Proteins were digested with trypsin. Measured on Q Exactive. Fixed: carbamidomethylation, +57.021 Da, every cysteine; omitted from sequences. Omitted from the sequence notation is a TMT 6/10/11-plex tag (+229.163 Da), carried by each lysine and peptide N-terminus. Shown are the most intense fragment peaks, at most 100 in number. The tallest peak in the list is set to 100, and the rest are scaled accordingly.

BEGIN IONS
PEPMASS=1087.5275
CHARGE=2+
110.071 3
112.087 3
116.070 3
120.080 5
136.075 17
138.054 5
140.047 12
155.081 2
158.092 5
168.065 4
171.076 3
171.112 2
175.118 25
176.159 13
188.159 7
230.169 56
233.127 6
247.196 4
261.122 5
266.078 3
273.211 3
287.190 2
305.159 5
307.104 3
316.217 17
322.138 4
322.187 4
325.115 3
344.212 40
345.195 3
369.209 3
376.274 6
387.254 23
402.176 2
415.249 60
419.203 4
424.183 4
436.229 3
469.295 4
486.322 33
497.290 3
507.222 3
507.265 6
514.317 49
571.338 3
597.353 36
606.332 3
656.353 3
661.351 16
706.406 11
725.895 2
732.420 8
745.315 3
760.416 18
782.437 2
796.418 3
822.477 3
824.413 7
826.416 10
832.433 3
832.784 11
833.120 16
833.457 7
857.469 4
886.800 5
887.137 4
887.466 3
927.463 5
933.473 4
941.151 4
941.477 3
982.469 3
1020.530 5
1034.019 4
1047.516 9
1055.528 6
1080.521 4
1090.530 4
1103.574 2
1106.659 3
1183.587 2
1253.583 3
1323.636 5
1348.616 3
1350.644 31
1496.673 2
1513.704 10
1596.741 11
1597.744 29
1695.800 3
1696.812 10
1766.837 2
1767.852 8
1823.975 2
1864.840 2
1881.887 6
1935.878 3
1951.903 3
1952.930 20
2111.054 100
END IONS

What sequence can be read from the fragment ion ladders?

Charge 2+ and m/z 1087.5275 put the neutral mass of the precursor at 2173.040 Da.

Series: y; read from: C-terminus; start: water plus a proton (19.018):
y1 175.118: +156.100 = R
y2 322.187: +147.069 = F
y3 436.229: +114.042 = N
y4 507.265: +71.036 = A
y5 606.332: +99.067 = V
y7 826.416: +220.084 = maybe G + Y; order not shown
y8 927.463: +101.047 = T
y9 1090.530: +163.067 = Y
y10 1253.583: +163.053 = Y
y11 1350.644: +97.061 = P
y12 1513.704: +163.060 = Y
Gap between the last y ion and the whole peptide (MH+): 660.34 = a gap, left open

b series, N-terminal end first, starting from the mass of a proton (1.007):
b1 344.212: +343.205 = N with the terminal +229.16
b2 415.249: +71.037 = A
b3 514.317: +99.068 = V
b4 661.351: +147.034 = M(+15.99)
b5 824.413: +163.062 = Y

Partial sequence: NAVM[Oxidation]YPYYT(220.084 Da)VANFR.

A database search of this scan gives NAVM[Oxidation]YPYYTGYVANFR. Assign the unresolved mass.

- GY: calculated 220.085, observed 220.084
The peptide's calculated mass is 2173.051 Da.

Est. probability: 0.99
Matched peaks: 112.087 [R-NH3 immonium], 120.080 [F immonium], 136.075 [Y immonium], 158.092 [y1-NH3], 171.112 [internal AV], 175.118 [y1], 230.169 [tag ion], 233.127 [internal YP-CO], 261.122 [internal YP], 305.159 [y2-NH3], 316.217 [a1], 322.138 [internal YTG], 322.187 [y2], 344.212 [b1], 387.254 [a2], 415.249 [b2], 419.203 [y3-NH3], 424.183 [internal YPY], 436.229 [y3], 486.322 [a3], 497.290 [b3-NH3], 507.222 [internal VM[Oxidation]YP], 507.265 [y4], 514.317 [b3], 597.353 [b4-CH4SO], 606.332 [y5], 661.351 [b4], 745.315 [internal PYYTGY], 760.416 [b5-CH4SO], 796.418 [a5], 824.413 [b5], 826.416 [y7], 857.469 [b6-CH4SO], 927.463 [y8], 1020.530 [b7-CH4SO], 1055.528 [precursor-CH4SO++], 1090.530 [y9], 1183.587 [b8-CH4SO], 1253.583 [y10], 1350.644 [y11], 1496.673 [y12-NH3], 1513.704 [y12], 1596.741 [y13-CH4SO], 1695.800 [y14-CH4SO], 1766.837 [y15-CH4SO]